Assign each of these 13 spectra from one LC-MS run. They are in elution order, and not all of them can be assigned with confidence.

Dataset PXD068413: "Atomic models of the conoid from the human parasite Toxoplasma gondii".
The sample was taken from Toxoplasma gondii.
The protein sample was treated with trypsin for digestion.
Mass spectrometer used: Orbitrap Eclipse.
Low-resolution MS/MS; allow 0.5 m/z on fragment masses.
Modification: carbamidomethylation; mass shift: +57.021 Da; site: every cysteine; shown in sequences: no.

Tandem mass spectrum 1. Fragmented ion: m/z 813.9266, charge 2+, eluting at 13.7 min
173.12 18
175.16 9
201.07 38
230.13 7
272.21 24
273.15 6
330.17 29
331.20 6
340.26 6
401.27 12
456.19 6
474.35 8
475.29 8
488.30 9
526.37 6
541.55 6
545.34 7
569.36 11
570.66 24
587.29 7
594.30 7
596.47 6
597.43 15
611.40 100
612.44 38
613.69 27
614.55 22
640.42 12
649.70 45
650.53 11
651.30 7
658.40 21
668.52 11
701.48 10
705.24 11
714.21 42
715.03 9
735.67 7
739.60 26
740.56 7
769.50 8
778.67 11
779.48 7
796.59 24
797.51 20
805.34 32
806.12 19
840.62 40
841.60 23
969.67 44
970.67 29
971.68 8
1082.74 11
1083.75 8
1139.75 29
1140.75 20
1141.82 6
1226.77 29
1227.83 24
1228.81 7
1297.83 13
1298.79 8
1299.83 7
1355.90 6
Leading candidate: AEEASGLETKPNKPR, near certain, 99%
Formula: C68H115N21O25
Cleavages seen: 12 of 14
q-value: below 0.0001
Measured neutral mass: 1625.839 Da
Labelled peaks: 175.16: y1, 272.21: y2, 611.40: y5, 739.60: y6, 840.62: y7, 969.67: y8, 1082.74: y9, 1139.75: y10, 570.66: y10^2, 1226.77: y11, 1297.83: y12, 649.70: y12^2, 714.21: y13^2, 778.67: y14^2, 201.07: b2, 330.17: b3, 401.27: b4, 488.30: b5, 545.34: b6, 658.40: b7, 1355.90: b13, 640.42: b7-18, 173.12: a2, 769.50: b8-18 or y14-18^2, 805.34: p-18^2, 612.44: y5 isotope, 740.56: y6 isotope, 841.60: y7 isotope, 970.67: y8 isotope, 1083.75: y9 isotope, 1140.75: y10 isotope, 1227.83: y11 isotope, 1298.79: y12 isotope

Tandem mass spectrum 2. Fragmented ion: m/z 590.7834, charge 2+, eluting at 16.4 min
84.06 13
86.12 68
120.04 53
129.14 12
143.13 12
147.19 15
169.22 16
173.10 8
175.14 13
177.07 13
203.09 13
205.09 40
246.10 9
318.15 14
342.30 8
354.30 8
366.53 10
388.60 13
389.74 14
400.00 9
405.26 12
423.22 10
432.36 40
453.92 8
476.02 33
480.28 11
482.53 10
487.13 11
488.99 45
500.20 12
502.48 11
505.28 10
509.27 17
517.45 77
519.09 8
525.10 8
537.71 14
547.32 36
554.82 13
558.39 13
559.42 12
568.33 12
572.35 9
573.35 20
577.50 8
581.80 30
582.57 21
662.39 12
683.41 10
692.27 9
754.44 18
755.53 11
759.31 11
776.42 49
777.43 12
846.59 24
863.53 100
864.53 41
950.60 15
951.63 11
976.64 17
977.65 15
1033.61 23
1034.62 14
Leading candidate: FGLSNDDREK, near certain, 99%
Formula: C49H77N15O19
Cleavages seen: 8 of 9
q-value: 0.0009
Measured neutral mass: 1179.552 Da
Labelled peaks: 147.19: y1, 432.36: y3, 547.32: y4, 662.39: y5, 776.42: y6, 863.53: y7, 976.64: y8, 488.99: y8^2, 1033.61: y9, 517.45: y9^2, 205.09: b2, 318.15: b3, 405.26: b4, 129.14: y1-18, 581.80: p-18^2, 86.12: imm(L/I), 777.43: y6 isotope, 864.53: y7 isotope

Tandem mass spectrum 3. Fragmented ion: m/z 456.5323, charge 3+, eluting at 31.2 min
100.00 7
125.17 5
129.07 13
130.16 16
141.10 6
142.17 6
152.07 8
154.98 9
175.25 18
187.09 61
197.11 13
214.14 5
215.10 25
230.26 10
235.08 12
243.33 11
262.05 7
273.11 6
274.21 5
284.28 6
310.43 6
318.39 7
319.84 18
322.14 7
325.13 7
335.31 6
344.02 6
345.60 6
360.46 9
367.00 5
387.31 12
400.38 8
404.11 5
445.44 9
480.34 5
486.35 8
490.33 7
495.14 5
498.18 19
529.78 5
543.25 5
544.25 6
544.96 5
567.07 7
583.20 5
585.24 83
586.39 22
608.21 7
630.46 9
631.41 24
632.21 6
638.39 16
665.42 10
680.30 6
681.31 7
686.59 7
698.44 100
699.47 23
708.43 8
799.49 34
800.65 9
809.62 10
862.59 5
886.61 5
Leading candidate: SGNQTGDFSSPDR, very likely, 90%
Formula: C54H82N18O24
Cleavages seen: 2 of 12
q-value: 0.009
Measured neutral mass: 1366.575 Da
Labelled peaks: 175.25: y1, 708.43: y6, 543.25: y5-18, 387.31: y3 or b4

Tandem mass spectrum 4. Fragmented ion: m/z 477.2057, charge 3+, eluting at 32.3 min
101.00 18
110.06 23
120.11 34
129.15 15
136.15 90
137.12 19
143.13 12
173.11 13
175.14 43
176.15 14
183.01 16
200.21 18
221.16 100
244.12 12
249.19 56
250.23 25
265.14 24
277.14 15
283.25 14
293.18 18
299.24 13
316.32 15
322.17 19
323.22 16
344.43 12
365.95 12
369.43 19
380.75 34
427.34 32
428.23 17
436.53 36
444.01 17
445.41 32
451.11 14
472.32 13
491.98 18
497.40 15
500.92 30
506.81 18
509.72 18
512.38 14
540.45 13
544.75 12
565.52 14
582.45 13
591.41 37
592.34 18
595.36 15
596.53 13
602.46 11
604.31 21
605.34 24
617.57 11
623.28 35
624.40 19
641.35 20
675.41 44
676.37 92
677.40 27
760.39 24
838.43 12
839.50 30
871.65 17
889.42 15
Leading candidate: TFYEEHGDEFR, near certain, 99%
Formula: C64H84N16O22
Cleavages seen: 8 of 10
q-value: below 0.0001
Measured neutral mass: 1428.595 Da
Labelled peaks: 175.14: y1, 322.17: y2, 451.11: y3, 623.28: y5, 760.39: y6, 380.75: y6^2, 889.42: y7, 445.41: y7^2, 509.72: y8^2, 591.41: y9^2, 249.19: b2, 221.16: a2, 110.06: imm(H), 120.11: imm(F), 136.15: imm(Y), 624.40: y5 isotope

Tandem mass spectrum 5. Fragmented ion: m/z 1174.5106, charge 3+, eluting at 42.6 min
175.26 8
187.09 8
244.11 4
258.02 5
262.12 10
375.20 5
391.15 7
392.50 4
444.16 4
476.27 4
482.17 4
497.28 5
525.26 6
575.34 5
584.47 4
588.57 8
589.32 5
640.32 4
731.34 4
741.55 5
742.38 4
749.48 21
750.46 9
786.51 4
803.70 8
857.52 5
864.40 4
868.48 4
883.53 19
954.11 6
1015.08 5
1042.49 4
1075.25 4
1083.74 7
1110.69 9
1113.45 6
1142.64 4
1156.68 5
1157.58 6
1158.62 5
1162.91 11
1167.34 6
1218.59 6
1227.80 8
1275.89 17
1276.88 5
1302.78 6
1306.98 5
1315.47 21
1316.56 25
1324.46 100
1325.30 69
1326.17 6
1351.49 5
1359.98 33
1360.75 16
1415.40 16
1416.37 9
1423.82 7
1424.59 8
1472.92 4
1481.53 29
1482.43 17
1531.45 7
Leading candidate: GESSTVDQAPPESACVATEAETQPNTDSRDESR, near certain, 99%
Formula: C138H221N43O63S
Cleavages seen: 14 of 32
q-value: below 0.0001
Measured neutral mass: 3520.510 Da
Labelled peaks: 175.26: y1, 262.12: y2, 391.15: y3, 749.48: y6, 375.20: y6^2, 864.40: y7, 803.70: y14^2, 954.11: y17^2, 1162.91: y21^2, 1275.89: y23^2, 1324.46: y24^2, 883.53: y24^3, 1359.98: y25^2, 1423.82: y26^2, 1481.53: y27^2, 187.09: b2, 244.11: y2-18, 731.34: y6-18, 444.16: b5-18, 857.52: b9-18, 1315.47: y24-18^2 or y24-17^2, 750.46: y6 isotope

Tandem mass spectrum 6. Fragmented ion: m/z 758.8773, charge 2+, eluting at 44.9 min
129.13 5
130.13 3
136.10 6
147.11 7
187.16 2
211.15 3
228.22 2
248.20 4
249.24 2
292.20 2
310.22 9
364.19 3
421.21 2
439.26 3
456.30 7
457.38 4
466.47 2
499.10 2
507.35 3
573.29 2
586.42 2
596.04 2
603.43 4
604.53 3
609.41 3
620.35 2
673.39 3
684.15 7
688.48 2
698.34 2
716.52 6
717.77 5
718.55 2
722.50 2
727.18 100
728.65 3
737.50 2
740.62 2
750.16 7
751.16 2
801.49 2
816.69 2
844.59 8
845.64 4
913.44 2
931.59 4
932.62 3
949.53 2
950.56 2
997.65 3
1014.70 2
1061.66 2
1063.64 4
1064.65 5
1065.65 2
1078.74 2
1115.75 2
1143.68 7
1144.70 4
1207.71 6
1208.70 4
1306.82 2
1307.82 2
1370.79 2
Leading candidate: ARLDFIQSM(+15.99)EYK, near certain, 99%
Formula: C67H105N17O21S
Cleavages seen: 9 of 11
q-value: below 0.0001
Measured neutral mass: 1515.740 Da
Labelled peaks: 147.11: y1, 310.22: y2, 673.39: y5, 801.49: y6, 228.22: b2, 456.30: b4, 603.43: b5, 716.52: b6, 844.59: b7, 931.59: b8, 1078.74: b9, 1207.71: b10, 1370.79: b11, 129.13: y1-18, 211.15: b2-17, 136.10: imm(Y), 845.64: b7 isotope, 932.62: b8 isotope, 1208.70: b10 isotope

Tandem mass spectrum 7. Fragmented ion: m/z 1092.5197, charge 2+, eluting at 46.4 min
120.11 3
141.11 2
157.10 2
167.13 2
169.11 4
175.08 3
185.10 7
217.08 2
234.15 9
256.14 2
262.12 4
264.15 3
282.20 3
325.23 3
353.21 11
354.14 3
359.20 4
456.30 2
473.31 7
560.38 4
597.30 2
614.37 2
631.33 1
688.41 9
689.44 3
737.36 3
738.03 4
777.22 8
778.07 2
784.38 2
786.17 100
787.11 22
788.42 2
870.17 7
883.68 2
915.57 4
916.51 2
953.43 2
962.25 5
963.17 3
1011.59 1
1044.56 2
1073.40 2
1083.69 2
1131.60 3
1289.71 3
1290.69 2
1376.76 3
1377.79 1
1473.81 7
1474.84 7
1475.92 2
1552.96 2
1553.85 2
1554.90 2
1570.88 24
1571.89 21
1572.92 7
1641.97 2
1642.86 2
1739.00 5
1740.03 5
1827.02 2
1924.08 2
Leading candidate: NFPSPAPPSGTSEQVGASPSNR, near certain, 99%
Formula: C92H142N28O34
Cleavages seen: 15 of 21
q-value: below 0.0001
Measured neutral mass: 2183.025 Da
Labelled peaks: 175.08: y1, 473.31: y4, 560.38: y5, 631.33: y6, 688.41: y7, 915.57: y9, 1044.56: y10, 1131.60: y11, 1289.71: y13, 1376.76: y14, 1473.81: y15, 737.36: y15^2, 1570.88: y16, 786.17: y16^2, 1641.97: y17, 1739.00: y18, 870.17: y18^2, 962.25: y20^2, 262.12: b2, 456.30: y4-17, 234.15: a2, 120.11: imm(F), 689.44: y7 isotope, 916.51: y9 isotope, 1290.69: y13 isotope, 1377.79: y14 isotope, 1474.84: y15 isotope, 1571.89: y16 isotope, 1642.86: y17 isotope, 1740.03: y18 isotope

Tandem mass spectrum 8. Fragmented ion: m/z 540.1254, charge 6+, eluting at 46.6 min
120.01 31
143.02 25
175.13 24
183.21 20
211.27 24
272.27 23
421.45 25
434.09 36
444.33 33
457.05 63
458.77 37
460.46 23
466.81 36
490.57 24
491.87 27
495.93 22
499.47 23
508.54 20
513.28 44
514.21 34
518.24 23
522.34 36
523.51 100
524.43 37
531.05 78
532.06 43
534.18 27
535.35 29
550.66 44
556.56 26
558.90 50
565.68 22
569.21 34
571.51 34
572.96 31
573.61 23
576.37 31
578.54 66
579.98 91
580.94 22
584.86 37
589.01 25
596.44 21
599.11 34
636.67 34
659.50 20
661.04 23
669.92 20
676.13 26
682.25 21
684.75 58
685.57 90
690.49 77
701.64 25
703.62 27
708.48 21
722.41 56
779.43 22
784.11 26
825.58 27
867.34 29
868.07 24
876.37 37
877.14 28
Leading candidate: VPSHLHTTSAHTSPITTVPLLEGSASSPVRR, toss-up, 45% / VPSHLHTTSAHTSPITTVPLIEGSASSPVRR, toss-up, 45%
Mass alone cannot separate the I and L versions.
Measured neutral mass: 3234.709 Da
Labelled peaks for the first candidate: 175.13: y1, 701.64: y6, 579.98: y11^2, 211.27: b4^2, 534.18: b5, 584.86: b11^2, 784.11: b15^2, 596.44: y5-18, 825.58: b16-18^2

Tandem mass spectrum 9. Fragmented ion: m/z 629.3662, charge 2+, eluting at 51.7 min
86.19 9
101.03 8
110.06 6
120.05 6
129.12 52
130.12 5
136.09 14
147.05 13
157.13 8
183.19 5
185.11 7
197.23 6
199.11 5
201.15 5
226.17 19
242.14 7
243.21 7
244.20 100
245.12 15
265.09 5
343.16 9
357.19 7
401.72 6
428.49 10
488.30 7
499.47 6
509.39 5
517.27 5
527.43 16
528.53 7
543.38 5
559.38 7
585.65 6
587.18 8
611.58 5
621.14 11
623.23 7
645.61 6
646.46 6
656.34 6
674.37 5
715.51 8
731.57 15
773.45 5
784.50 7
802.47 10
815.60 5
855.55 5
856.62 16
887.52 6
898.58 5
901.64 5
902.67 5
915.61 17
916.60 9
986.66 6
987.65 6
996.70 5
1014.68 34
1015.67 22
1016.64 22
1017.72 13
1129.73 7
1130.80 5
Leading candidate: KIDAVGMSLVPK, toss-up, 50% / KLDAVGMSLVPK, toss-up, 50%
Mass alone cannot separate the I and L versions.
Measured neutral mass: 1256.718 Da
Labelled peaks for the first candidate: 147.05: y1, 244.20: y2, 343.16: y3, 543.38: y5, 731.57: y7, 901.64: y9, 1016.64: y10, 1129.73: y11, 242.14: b2, 428.49: b4, 527.43: b5, 715.51: b7, 802.47: b8, 915.61: b9, 1014.68: b10, 129.12: y1-18, 226.17: y2-18, 509.39: b5-18, 784.50: b8-18, 898.58: b9-17, 996.70: b10-18, 499.47: a5, 986.66: a10, 86.19: imm(L/I), 528.53: b5 isotope, 916.60: b9 isotope, 1015.67: b10 isotope, 1017.72: y10 isotope, 1130.80: y11 isotope

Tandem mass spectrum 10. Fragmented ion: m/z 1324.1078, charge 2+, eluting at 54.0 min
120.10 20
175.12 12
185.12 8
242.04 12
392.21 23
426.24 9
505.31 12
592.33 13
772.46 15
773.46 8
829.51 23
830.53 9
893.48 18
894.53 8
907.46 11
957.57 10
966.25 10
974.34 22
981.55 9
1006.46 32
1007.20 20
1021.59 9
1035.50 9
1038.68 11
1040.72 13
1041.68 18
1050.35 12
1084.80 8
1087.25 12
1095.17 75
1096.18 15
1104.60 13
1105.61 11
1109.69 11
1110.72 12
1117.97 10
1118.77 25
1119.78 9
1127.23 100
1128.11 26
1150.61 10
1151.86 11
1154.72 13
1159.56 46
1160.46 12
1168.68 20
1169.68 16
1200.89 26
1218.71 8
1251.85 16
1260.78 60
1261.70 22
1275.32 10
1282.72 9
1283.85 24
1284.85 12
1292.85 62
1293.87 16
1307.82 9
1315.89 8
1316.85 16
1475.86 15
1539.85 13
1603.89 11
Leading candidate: IAFPGSPSSHQQELM(+15.99)QGPM(+15.99)SIGCR, very likely, 90%
Formula: C110H175N33O37S3
Cleavages seen: 10 of 23
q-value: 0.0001
Measured neutral mass: 2646.201 Da
Labelled peaks: 175.12: y1, 392.21: y3, 505.31: y4, 592.33: y5, 893.48: y8, 1021.59: y9, 1168.68: y10, 185.12: b2, 981.55: b10, 1109.69: b11, 1150.61: y10-18, 120.10: imm(F), 894.53: y8 isotope, 1169.68: y10 isotope

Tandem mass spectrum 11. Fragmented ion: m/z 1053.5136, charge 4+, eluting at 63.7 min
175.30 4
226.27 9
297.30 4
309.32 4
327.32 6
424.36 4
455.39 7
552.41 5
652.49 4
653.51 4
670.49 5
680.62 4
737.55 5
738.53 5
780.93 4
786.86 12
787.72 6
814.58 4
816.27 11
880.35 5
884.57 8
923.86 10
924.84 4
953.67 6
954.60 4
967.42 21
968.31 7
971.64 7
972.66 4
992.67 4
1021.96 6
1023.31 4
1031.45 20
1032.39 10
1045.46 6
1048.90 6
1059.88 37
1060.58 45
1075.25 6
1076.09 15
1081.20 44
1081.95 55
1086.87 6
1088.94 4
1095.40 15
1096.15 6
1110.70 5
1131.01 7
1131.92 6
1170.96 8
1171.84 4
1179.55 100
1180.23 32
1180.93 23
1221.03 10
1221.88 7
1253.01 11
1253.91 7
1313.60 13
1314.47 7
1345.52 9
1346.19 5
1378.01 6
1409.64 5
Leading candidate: TSLPQTQGASPPTQQGQM(+15.99)PAQQSSQGGSAPLRPSWTFAQR, very likely, 90%
Formula: C178H280N56O61S
Cleavages seen: 11 of 39
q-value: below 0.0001
Measured neutral mass: 4210.025 Da
Labelled peaks: 175.30: y1, 992.67: y8, 816.27: y15^2, 923.86: y17^2, 1031.45: y19^2, 1095.40: y20^2, 1179.55: y22^2, 1253.01: y23^2, 1345.52: y25^2, 1081.20: y30^3, 884.57: b9, 971.64: b10, 1076.09: b21^2, 967.42: y18^2 or b19-18^2, 972.66: b10 isotope

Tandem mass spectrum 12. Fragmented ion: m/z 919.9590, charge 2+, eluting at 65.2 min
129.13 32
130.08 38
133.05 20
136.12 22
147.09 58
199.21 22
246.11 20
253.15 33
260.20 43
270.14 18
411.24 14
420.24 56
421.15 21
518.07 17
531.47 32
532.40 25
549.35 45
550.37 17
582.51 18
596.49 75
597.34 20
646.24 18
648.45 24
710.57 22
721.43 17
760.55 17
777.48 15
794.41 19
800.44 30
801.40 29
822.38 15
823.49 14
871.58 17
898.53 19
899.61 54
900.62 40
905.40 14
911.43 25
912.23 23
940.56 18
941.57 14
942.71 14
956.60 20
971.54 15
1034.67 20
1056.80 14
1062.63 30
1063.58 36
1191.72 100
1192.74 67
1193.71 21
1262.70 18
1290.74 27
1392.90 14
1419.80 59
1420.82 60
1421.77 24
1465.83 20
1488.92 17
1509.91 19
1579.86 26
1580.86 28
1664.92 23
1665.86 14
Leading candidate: IRWTNEVYEVECIK, near certain, 99%
Formula: C82H127N21O25S
Cleavages seen: 9 of 13
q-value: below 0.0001
Measured neutral mass: 1837.903 Da
Labelled peaks: 147.09: y1, 260.20: y2, 420.24: y3, 549.35: y4, 648.45: y5, 777.48: y6, 940.56: y7, 270.14: b2, 800.44: b6, 899.61: b7, 1062.63: b8, 1191.72: b9, 596.49: b9^2, 1290.74: b10, 1419.80: b11, 710.57: b11^2, 1579.86: b12, 129.13: y1-18, 871.58: a7, 1034.67: a8, 1262.70: a10, 1664.92: a13, 136.12: imm(Y), 421.15: y3 isotope, 550.37: y4 isotope, 900.62: b7 isotope, 1192.74: b9 isotope, 1420.82: b11 isotope, 1580.86: b12 isotope

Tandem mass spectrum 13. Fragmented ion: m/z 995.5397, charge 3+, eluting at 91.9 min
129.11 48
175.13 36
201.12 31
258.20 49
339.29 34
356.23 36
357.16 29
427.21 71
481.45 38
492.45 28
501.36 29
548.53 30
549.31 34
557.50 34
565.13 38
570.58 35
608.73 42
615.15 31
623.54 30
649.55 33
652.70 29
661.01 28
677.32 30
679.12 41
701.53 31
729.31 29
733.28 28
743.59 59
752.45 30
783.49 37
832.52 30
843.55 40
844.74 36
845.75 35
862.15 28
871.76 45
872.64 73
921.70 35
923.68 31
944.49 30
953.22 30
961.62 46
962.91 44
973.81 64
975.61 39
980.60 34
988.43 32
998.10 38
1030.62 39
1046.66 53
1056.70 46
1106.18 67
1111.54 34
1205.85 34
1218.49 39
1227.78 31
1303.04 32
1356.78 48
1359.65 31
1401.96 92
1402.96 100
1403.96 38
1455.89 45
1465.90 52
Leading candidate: DEIRETVASLLEVQPSGAQPLSVVYKR, very likely, 90%
Formula: C131H218N36O43
Cleavages seen: 8 of 26
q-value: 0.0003
Measured neutral mass: 2983.597 Da
Labelled peaks: 175.13: y1, 961.62: y8, 1401.96: y13, 701.53: y13^2, 843.55: b7, 501.36: b9^2, 1227.78: b11, 1356.78: b12, 679.12: b12^2, 1455.89: b13, 492.45: b9-18^2, 1402.96: y13 isotope